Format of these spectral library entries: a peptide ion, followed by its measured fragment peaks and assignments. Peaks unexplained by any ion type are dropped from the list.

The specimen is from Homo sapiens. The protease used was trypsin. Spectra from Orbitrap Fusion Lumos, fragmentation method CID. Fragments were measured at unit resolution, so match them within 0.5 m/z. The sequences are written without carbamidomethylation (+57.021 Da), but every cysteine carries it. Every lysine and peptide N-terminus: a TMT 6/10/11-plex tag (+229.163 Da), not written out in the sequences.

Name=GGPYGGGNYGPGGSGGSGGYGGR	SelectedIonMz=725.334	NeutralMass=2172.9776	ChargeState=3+
#m/z,Abund,Annotation
693.48,100,y8-NH3
526.87,31,b9++
533.31,20,y13++
1052.61,18,b9
561.83,16,y14++
1109.62,15,b10
1122.60,11,y14
889.51,10,b8
767.39,10,y9
1065.64,10,y13
653.39,10,y7
643.40,10,y15++ or b5-H2O
555.36,10,b10++
710.50,9,y8
524.32,9,y13-H2O++
704.34,9,b14++
566.40,8,y6
854.38,5,y10
911.47,5,y11
943.57,5,b20++
1047.57,4,y13-H2O
1104.59,4,y14-H2O
761.49,4,b16++
786.06,3,y19++
509.30,3,y5
718.42,3,b6
Conf.: firm